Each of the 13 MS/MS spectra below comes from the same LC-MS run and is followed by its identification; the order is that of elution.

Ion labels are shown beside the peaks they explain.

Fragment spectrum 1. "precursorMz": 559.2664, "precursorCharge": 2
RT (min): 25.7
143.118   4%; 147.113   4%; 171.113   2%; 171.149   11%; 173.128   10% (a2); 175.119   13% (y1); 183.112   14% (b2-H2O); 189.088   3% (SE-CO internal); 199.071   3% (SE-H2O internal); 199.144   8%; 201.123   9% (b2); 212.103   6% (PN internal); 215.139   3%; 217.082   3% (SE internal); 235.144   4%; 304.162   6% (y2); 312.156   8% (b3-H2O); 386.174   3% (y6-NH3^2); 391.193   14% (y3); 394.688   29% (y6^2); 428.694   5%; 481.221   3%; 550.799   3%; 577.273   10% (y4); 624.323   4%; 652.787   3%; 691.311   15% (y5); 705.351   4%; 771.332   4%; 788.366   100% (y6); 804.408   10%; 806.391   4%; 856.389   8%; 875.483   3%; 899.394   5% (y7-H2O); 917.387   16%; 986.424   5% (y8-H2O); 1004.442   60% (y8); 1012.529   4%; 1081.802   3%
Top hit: ISEPNWSER
Conf.: confident, 99%
Mods: none
Calculated mass: 1116.5200 Da
Bond coverage: 8 of 8
Precursor neutral mass: 1116.518 Da

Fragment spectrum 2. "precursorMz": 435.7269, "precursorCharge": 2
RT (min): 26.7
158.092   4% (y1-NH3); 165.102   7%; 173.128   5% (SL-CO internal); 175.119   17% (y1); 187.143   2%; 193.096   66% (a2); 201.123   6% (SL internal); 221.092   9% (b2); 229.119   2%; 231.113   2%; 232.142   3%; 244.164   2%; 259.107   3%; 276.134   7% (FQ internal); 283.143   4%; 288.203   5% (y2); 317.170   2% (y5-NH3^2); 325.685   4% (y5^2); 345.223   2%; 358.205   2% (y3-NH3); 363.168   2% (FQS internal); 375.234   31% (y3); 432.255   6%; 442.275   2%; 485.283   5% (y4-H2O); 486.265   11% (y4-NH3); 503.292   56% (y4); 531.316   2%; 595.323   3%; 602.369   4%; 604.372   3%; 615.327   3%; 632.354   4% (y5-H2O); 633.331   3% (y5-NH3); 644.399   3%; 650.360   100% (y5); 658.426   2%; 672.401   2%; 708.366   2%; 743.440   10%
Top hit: GYFQSLR
Conf.: confident, 99%
Mods: none
Calculated mass: 869.4396 Da
Bond coverage: 5 of 6
Precursor neutral mass: 869.439 Da

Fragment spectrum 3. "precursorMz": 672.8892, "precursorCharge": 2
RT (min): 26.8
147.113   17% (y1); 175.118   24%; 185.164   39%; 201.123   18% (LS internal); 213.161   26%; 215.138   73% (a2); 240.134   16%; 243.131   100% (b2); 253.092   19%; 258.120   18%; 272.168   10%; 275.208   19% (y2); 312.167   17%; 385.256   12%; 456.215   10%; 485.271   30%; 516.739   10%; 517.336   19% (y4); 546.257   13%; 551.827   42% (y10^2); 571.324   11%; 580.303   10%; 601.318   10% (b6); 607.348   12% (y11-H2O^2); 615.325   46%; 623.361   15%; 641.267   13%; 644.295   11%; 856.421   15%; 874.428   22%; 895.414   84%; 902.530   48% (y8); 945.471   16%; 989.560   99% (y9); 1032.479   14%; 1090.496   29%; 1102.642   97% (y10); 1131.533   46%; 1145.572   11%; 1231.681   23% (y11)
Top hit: IELSGTQVEIKK
Conf.: confident, 99%
Mods: none
Calculated mass: 1343.7660 Da
Bond coverage: 8 of 11
Precursor neutral mass: 1343.764 Da

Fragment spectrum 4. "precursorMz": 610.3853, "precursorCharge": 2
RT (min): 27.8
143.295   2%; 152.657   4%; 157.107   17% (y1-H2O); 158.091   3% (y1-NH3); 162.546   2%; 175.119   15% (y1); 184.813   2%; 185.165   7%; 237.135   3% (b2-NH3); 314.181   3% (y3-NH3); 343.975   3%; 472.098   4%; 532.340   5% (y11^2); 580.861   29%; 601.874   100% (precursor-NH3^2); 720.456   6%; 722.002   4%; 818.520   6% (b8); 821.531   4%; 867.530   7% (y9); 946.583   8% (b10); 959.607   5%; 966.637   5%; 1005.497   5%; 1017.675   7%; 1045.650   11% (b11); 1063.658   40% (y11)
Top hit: RPVGPLVVAGVR
Conf.: fairly confident, 90%
Mods: none
Calculated mass: 1218.7561 Da
Bond coverage: 5 of 11
Precursor neutral mass: 1218.756 Da

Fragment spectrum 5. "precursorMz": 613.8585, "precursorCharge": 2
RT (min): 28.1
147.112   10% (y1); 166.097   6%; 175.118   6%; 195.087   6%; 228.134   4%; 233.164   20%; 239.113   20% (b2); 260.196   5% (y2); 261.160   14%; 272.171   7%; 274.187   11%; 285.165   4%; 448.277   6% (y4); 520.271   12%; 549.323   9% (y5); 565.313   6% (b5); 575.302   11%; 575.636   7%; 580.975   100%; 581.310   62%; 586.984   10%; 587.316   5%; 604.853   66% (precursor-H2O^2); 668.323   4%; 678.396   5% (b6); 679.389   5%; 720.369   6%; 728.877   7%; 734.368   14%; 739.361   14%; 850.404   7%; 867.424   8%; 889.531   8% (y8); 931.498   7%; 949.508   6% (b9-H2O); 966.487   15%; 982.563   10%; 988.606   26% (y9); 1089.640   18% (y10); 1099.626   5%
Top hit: HTVNLLTSTIK
Conf.: confident, 99%
Mods: none
Calculated mass: 1225.7030 Da
Bond coverage: 8 of 10
Precursor neutral mass: 1225.702 Da

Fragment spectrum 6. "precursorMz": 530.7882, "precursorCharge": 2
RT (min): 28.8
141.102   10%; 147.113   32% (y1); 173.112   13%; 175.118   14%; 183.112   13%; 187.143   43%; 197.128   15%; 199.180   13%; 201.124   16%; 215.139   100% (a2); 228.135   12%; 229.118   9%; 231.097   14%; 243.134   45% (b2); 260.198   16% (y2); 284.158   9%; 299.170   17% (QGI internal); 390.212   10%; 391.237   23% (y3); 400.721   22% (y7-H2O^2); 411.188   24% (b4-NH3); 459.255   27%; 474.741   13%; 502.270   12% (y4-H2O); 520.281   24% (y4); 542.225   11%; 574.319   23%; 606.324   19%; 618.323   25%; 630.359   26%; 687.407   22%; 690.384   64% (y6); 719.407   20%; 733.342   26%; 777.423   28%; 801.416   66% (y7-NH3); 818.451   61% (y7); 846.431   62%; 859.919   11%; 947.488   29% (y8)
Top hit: LEQGIEMLK
Conf.: confident, 99%
Mods: none
Calculated mass: 1059.5634 Da
Bond coverage: 7 of 8
Precursor neutral mass: 1059.562 Da

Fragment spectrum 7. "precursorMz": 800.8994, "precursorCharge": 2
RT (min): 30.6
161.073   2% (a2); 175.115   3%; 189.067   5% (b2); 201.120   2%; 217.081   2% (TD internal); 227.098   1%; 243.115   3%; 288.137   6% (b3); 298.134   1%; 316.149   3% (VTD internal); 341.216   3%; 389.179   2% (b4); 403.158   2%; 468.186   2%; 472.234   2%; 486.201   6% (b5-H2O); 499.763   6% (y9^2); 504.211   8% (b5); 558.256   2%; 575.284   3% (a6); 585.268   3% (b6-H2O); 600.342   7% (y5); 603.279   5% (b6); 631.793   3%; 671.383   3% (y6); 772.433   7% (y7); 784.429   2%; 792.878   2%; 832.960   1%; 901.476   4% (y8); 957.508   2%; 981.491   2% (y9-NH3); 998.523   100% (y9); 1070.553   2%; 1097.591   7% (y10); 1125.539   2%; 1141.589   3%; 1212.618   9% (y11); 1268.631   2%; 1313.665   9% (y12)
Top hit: GMVTDVPETAPNLTR
Conf.: confident, 99%
Mods: none
Calculated mass: 1599.7927 Da
Bond coverage: 9 of 14
Precursor neutral mass: 1599.784 Da

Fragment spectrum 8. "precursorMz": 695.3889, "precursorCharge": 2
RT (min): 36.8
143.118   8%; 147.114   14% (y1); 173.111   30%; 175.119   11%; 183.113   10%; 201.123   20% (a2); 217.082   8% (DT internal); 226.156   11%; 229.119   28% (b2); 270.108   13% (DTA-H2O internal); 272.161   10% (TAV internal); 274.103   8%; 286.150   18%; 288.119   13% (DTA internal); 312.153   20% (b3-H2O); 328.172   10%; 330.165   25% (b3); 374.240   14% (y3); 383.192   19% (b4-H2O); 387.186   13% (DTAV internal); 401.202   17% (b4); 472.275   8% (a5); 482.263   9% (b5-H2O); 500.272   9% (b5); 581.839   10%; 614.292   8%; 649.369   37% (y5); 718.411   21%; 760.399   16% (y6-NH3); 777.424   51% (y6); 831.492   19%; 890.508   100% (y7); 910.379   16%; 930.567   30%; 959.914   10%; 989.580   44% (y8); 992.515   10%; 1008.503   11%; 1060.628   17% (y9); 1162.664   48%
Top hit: LDTAVLQFQNLK
Conf.: confident, 99%
Mods: none
Calculated mass: 1388.7664 Da
Bond coverage: 8 of 11
Precursor neutral mass: 1388.763 Da

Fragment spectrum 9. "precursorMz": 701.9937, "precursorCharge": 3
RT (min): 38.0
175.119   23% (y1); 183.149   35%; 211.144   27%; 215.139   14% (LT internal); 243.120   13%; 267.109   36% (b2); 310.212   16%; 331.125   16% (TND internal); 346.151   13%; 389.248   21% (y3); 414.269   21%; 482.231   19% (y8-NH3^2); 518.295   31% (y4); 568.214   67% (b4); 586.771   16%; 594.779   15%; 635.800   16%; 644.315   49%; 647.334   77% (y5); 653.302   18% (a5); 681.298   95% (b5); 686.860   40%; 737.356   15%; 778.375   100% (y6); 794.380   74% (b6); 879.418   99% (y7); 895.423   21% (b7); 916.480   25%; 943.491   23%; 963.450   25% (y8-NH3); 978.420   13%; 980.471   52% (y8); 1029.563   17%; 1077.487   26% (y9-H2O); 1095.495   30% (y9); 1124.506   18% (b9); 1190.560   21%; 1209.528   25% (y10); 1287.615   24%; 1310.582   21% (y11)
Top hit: HEWDILTNDTTMEETIR
Conf.: confident, 99%
Mods: none
Calculated mass: 2102.9579 Da
Bond coverage: 13 of 16
Precursor neutral mass: 2102.959 Da

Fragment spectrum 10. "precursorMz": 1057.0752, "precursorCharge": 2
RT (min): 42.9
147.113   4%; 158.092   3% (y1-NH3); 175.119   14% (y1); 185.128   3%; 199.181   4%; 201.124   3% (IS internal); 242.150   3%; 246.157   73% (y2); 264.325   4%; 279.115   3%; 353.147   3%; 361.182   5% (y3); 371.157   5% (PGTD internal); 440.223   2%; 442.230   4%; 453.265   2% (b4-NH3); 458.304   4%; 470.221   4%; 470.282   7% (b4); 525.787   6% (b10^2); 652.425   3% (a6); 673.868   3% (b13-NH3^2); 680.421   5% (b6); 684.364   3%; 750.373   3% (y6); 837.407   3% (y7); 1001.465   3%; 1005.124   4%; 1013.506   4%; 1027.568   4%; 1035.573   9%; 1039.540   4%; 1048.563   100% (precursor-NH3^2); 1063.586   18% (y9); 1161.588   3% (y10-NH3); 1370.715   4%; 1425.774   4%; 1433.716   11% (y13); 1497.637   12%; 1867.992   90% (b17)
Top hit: RGQKPLPGTDIISLFEDAR
Conf.: fairly confident, 90%
Mods: none
Calculated mass: 2112.1328 Da
Bond coverage: 8 of 18
Precursor neutral mass: 2112.136 Da

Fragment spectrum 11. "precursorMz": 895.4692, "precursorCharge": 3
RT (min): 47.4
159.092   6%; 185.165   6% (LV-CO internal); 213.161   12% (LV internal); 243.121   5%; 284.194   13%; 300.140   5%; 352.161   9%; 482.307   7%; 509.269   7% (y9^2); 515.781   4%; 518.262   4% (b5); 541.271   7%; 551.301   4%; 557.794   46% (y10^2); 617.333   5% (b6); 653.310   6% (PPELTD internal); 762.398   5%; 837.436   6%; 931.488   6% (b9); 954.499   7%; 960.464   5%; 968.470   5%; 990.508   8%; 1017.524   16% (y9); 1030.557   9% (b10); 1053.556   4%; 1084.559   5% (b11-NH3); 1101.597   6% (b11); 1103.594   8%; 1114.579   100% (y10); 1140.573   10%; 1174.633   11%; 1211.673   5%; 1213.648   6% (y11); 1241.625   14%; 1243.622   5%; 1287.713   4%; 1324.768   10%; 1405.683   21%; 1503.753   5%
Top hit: FAGELVNSLVAAGQNVPPELTDLAMK
Conf.: fairly confident, 90%
Mods: none
Calculated mass: 2683.3891 Da
Bond coverage: 8 of 25
Precursor neutral mass: 2683.386 Da

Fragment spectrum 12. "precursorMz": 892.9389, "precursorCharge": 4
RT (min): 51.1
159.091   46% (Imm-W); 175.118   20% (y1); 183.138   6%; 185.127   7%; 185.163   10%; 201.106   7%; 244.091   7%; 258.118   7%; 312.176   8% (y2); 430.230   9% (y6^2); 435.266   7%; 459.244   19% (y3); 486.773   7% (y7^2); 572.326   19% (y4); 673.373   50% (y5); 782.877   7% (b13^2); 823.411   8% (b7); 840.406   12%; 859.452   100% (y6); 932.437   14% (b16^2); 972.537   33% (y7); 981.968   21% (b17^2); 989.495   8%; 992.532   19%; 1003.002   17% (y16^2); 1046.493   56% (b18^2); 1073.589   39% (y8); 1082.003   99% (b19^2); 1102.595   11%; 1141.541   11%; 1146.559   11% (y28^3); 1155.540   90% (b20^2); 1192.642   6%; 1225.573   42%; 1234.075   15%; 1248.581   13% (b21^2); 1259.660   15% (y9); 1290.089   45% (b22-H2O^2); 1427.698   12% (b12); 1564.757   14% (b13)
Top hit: MAEQLLHQLYAEHPSDVEAFWTIWTLFHR
Conf.: confident, 99%
Mods: none
Calculated mass: 3567.7398 Da
Bond coverage: 17 of 28
Precursor neutral mass: 3567.726 Da

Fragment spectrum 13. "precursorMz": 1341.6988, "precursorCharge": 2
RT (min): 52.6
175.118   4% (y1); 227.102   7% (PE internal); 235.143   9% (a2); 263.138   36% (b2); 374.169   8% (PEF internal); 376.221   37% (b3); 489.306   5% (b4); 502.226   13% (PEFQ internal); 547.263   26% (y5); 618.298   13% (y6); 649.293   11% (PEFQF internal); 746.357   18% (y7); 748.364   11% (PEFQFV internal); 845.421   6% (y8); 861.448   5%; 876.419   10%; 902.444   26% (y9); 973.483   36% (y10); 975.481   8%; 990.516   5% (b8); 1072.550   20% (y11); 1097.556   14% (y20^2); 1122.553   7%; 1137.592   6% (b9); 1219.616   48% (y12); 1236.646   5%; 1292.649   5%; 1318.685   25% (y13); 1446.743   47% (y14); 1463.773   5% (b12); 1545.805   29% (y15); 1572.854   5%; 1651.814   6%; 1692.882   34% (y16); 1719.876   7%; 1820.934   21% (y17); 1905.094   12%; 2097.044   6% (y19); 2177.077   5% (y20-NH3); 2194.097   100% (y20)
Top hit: VYLLPEFQFVQVFVAGVQAPSMGR
Conf.: fairly confident, 90%
Mods: none
Calculated mass: 2681.4040 Da
Bond coverage: 18 of 23
Precursor neutral mass: 2681.383 Da

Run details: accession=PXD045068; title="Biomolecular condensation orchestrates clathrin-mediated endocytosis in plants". Sample origin: Arabidopsis thaliana. Experimental condition: strain: PSB-D; material: cell suspension culture. Proteolysis was carried out with trypsin. Tandem mass spectra were obtained on Q Exactive.